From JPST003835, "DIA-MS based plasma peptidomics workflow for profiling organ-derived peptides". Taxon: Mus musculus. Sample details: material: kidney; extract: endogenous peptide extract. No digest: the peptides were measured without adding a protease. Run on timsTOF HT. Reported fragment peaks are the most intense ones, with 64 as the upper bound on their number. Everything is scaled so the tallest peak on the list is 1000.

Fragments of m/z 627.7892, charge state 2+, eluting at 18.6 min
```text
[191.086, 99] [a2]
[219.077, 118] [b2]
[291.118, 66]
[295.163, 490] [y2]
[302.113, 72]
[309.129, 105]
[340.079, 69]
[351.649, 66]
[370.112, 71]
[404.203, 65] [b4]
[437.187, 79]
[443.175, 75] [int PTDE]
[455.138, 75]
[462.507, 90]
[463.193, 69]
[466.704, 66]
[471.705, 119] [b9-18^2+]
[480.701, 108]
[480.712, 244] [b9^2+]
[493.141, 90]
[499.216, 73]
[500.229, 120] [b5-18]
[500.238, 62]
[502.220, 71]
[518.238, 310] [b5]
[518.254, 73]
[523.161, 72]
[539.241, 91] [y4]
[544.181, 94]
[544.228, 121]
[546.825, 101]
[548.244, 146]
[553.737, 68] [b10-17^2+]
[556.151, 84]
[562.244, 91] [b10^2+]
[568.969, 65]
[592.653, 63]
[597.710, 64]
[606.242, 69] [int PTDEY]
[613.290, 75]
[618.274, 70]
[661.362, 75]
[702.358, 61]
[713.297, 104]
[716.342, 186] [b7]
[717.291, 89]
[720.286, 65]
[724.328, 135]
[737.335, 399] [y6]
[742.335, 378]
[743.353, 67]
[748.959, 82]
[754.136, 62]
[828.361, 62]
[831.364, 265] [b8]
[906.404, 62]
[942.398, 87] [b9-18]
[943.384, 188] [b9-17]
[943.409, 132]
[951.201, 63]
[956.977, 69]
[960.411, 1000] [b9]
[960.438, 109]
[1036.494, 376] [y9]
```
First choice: SMGKNPTDEYL
Confidence in the match: 99%
Modified residues: none
Formula: C53H83N13O20S
Precursor mass error: +3.2 ppm
Share of listed intensity explained: 54%
Bond coverage: 7 of 10
Measured neutral mass: 1253.564 Da
Residues whose order the peaks leave open: S1-M2, G3-K4, P6-T7